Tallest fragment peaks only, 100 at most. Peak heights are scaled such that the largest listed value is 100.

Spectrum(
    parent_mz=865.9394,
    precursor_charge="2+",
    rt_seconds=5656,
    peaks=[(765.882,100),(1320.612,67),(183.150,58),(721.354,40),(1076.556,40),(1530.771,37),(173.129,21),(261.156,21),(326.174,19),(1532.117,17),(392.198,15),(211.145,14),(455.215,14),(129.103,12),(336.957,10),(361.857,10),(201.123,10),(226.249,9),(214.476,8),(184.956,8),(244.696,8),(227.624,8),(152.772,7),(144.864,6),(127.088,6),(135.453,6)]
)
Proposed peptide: SLPIDENQLSLEMNK - 0.90
Elemental formula: C73H123N19O27S
Monoisotopic mass: 1729.8557 Da
Error: +5.0 ppm
Backbone bonds with an ion: 6 of 14
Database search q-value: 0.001
Protein: Neprilysin (Mme, Q61391)
Taxon: Mus musculus
Neutral mass: 1729.864 Da
Annotation:
261.156 → y(2)
392.198 → y(3)
721.354 → y(6)
1076.556 → y(9)
1320.612 → y(11)
1530.771 → y(13)
765.882 → y(13)^2+
201.123 → b(2)
129.103 → y(1)-H2O
173.129 → a(2)
183.150 → int(LP-CO)
211.145 → int(LP)
326.174 → int(PID)
455.215 → int(PIDE)

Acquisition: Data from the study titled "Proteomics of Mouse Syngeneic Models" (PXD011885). Sample source (organism): Mus musculus. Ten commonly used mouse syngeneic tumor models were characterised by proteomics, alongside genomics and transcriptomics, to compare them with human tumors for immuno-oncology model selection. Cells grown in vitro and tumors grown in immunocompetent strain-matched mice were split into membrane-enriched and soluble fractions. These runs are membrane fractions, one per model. Sample details: strain: RENCA; tumor type: renal cancer; extract: membrane-enriched fraction. enzyme=trypsin. Recorded with HCD fragmentation (instrument: Q Exactive).